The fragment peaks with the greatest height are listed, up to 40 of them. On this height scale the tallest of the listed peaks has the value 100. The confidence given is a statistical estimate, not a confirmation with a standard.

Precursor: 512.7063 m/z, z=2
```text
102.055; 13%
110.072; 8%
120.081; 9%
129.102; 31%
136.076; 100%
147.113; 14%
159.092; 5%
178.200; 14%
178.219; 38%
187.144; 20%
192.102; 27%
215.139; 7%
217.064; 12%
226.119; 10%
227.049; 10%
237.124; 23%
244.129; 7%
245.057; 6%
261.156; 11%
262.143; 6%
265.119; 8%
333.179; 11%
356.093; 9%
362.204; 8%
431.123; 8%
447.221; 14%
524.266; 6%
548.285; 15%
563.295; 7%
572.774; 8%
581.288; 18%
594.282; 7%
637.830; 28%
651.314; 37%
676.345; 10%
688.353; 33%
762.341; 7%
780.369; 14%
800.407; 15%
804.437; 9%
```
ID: C[Pyro-carbamidomethyl]TEGFNADK
Reliability: moderate, 75%
Precursor neutral mass: 1023.398 Da
Annotation:
147.11,y1
262.14,y2
333.18,y3
447.22,y4
594.28,y5
651.31,y6
245.06,b2
431.12,b4
129.10,y1-H2O
244.13,y2-H2O
762.34,y7-H2O
227.05,b2-H2O
356.09,b3-H2O
217.06,a2
102.06,E immonium
120.08,F immonium

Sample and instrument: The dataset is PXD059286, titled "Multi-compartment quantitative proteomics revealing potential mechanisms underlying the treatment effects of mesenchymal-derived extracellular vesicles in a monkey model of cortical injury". Source organism: Macaca mulatta. Experimental condition: material: depleted plasma; health: cortical injury of primary motor cortex; time: 14 days after injury (before second infusion). Protein cleavage by trypsin. MS2 spectra: HCD, acquired on Orbitrap Fusion Lumos.